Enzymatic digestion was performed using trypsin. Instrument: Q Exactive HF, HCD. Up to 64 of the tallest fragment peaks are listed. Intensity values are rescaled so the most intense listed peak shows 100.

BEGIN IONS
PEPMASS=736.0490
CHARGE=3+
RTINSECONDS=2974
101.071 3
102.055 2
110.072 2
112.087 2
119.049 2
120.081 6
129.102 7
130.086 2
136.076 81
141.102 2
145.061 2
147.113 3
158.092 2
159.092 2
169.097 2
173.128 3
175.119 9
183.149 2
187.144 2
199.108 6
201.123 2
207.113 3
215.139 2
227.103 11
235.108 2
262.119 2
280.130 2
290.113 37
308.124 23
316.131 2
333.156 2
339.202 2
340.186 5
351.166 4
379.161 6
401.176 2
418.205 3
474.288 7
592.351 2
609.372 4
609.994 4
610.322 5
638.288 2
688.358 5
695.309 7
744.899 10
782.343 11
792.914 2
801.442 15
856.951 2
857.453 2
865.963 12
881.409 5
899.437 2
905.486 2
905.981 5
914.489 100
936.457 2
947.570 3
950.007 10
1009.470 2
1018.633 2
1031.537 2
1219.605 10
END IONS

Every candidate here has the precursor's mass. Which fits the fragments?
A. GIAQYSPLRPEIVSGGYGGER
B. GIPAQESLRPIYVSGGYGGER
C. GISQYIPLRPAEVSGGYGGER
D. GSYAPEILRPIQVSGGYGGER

Select D (GSYAPEILRPIQVSGGYGGER). Counting the matched b and y ions gives 6 for A, 7 for B, 6 for C and 18 for D.

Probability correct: 99%
Peak labels: 175.12 -> y1+ | 418.21 -> y4+ | 638.29 -> y6+ | 695.31 -> y7+ | 782.34 -> y8+ | 881.41 -> y9+ | 1009.47 -> y10+ | 1219.61 -> y12+ | 688.36 -> y13++ | 744.90 -> y14++ | 801.44 -> y15++ | 865.96 -> y16++ | 914.49 -> y17++ | 950.01 -> y18++ | 1031.54 -> y19++ | 145.06 -> b2+ | 308.12 -> b3+ | 379.16 -> b4+ | 158.09 -> y1-NH3+ | 401.18 -> y4-NH3+ | 856.95 -> y16-H2O++ | 857.45 -> y16-NH3++ | 905.49 -> y17-H2O++ | 905.98 -> y17-NH3++ | 290.11 -> b3-H2O+ | 280.13 -> a3+ | 351.17 -> a4+ | 141.10 -> int(AP-CO) | 169.10 -> int(AP) | 199.11 -> int(PE-CO) | 207.11 -> int(YA-CO) | 227.10 -> int(PE) | 235.11 -> int(YA) | 339.20 -> int(PIQ) | 340.19 -> int(PEI) | 609.37 -> int(PEILR) | 101.07 -> Imm-Q | 102.06 -> Imm-E | 112.09 -> Imm-R-NH3 | 136.08 -> Imm-Y